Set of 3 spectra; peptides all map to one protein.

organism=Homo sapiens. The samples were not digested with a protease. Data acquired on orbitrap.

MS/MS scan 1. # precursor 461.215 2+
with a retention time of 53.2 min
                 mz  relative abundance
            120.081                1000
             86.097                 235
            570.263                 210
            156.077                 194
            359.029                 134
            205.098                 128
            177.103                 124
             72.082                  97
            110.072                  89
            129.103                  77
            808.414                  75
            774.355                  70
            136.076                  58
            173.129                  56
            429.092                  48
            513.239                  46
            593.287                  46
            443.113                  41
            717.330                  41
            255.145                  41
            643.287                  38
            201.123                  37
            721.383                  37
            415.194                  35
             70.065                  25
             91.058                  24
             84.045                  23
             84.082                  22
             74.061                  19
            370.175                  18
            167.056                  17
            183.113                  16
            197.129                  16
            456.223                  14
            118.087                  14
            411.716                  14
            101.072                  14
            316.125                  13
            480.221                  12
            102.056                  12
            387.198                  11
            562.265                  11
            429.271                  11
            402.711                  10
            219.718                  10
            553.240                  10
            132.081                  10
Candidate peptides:
1) FGFGGSNVH - 99%
Fragment assignments:
immonium V: 72.082
immonium H: 110.072
immonium F: 120.081
y1: 156.077
a2: 177.103
b2: 205.098
y2: 255.145
int. GGSN: 316.125
y4: 456.223
y5: 513.239
b6: 553.240
y6: 570.263
y7: 717.330
y8: 774.355

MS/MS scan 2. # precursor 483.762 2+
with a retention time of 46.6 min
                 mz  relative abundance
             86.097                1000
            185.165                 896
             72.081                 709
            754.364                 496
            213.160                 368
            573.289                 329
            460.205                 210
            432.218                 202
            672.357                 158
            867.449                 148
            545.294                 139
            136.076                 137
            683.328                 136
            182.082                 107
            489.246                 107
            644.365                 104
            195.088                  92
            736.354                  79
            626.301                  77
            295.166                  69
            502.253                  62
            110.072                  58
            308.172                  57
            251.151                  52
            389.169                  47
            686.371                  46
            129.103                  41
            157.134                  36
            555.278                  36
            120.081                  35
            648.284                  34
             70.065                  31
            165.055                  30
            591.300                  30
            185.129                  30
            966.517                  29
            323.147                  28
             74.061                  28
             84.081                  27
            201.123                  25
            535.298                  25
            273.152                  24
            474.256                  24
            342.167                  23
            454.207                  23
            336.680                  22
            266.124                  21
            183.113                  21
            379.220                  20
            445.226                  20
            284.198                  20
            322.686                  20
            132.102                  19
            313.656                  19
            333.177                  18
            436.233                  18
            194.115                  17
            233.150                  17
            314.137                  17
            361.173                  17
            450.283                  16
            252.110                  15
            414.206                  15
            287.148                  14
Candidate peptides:
1) VLAGHGHLY - 99%
Fragment assignments:
immonium V: 72.081
immonium L/I: 86.097
immonium H: 110.072
immonium Y: 136.076
int. LA-CO: 157.134
y1: 182.082
int. LA: 185.129
a2: 185.165
int. GH: 195.088
b2: 213.160
int. HL: 251.151
int. GHG: 252.110
int. AGH: 266.124
b3: 284.198
y2: 295.166
int. GHL: 308.172
y5^2+: 313.656
int. AGHG: 323.147
b7^2+: 336.680
y6^2+: 342.167
int. GHGH: 389.169
y4: 489.246
b6: 535.298
y5: 626.301
a7: 644.365
b7: 672.357
y6: 683.328
y7: 754.364
y8: 867.449
precursor: 966.517

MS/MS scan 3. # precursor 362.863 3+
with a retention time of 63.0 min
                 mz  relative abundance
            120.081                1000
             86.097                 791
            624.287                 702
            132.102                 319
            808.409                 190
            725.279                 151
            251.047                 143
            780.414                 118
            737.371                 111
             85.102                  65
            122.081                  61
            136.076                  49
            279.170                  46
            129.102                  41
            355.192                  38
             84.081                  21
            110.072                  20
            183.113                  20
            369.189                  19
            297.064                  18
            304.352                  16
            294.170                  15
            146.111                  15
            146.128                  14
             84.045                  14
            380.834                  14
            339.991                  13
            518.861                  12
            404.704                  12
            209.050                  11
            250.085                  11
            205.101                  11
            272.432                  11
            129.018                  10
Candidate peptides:
1) RHSQDLAFL - 99%
Fragment assignments:
immonium Q-NH3: 84.045
immonium L/I: 86.097
immonium H: 110.072
immonium F: 120.081
y1: 132.102
y2: 279.170
b2: 294.170
b6^2+: 369.189
b7^2+: 404.704
b5: 624.287
b6: 737.371
a7: 780.414
b7: 808.409

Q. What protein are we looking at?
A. Fatty acid synthase (FASN, P49327).